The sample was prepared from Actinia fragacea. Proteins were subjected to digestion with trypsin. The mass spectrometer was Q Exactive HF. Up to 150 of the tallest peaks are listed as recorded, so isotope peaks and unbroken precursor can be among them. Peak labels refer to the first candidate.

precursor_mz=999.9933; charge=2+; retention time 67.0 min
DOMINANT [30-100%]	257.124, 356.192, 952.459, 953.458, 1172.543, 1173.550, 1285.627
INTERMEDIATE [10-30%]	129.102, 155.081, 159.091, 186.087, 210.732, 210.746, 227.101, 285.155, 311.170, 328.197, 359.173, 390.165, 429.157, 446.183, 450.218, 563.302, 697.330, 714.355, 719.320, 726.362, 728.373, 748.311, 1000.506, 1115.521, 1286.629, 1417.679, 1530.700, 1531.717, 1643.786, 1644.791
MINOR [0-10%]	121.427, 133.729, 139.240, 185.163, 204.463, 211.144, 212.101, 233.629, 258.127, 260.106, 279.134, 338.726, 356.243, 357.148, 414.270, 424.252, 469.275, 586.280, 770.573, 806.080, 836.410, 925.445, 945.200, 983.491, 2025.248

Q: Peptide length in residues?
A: A total of 18 residues.

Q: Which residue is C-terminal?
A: Lysine, i.e. K.

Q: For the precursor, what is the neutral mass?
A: It is 1997.972 Da, since (m/z − 1.00728) × 2 gives that value.

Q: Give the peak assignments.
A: y4 at 450.22 | y5 at 563.30 | y6 at 726.36 | y8 at 952.46 | y9 at 1115.52 | y10 at 1172.54 | y11 at 1285.63 | y13 at 1530.70 | y14 at 1643.79 | b2 at 186.09 | b3 at 257.12 | b4 at 356.19 | b5 at 469.28 | b7 at 714.36 | y1-H2O at 129.10 | b7-NH3 at 697.33 | a4 at 328.20 | internal-PE at 227.10 | internal-NAV at 285.16 | internal-INM at 359.17 | internal-YPE at 390.17 | internal-PEYITD at 719.32 | b3 isotope at 258.13 | y8 isotope at 953.46 | y10 isotope at 1173.55 | y11 isotope at 1286.63 | y14 isotope at 1644.79

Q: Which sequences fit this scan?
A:
#1 ANAVINMIGYPEYITDSK (0.99)

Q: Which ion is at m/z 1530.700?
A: The ion at m/z 1530.700 is y13, corresponding to the last 13 residues (NMIGYPEYITDSK), charge 1+.

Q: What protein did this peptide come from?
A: Endothelin-converting enzyme homolog (LOC116296523, A0A6P8HYE3, Actinia tenebrosa), residues 266 to 283; it is shared, with other genes numbering 1.

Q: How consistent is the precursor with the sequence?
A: The theoretical value, m/z 999.9957, yields a relative error of -2.4 ppm.

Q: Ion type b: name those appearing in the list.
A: b2, b3, b4, b5 and b7.